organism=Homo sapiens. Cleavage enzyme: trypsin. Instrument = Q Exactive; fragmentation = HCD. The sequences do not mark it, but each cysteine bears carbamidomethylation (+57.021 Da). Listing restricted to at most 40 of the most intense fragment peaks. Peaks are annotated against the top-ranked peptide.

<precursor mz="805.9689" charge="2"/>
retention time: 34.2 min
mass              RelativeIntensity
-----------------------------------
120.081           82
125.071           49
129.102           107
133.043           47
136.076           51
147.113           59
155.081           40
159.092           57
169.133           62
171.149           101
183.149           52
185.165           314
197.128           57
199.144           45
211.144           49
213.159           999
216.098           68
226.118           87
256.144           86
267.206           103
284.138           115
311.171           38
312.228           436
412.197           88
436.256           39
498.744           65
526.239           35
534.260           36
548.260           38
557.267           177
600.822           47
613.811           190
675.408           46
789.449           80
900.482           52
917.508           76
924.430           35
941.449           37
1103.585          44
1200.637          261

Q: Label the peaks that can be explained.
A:
m/z 147.113: y1
m/z 675.408: y6
m/z 789.449: y7
m/z 917.508: y8
m/z 1103.585: y9
m/z 1200.637: y10
m/z 600.822: y10 2+
m/z 213.159: b2
m/z 312.228: b3
m/z 129.102: y1-H2O
m/z 900.482: y8-NH3
m/z 185.165: a2
m/z 169.133: internal-VP-CO
m/z 171.149: internal-VV-CO
m/z 197.128: internal-VP
m/z 199.144: internal-VV
m/z 216.098: internal-SQ
m/z 256.144: internal-PW-CO
m/z 284.138: internal-PW
m/z 412.197: internal-PWQ
m/z 526.239: internal-PWQN
m/z 159.092: Imm-W

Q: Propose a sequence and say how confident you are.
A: VLVVPWQNSSQLLK - confident, 99%

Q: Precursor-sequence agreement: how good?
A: The m/z calculates to 805.9669, so the error is +2.5 ppm.

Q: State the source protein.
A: Cystatin-M (CST6, Q15828), residues 130 to 143.

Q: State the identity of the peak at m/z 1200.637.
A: m/z: 1200.637 | Ion: y10 | Description: the last 10 residues (PWQNSSQLLK), charge 1+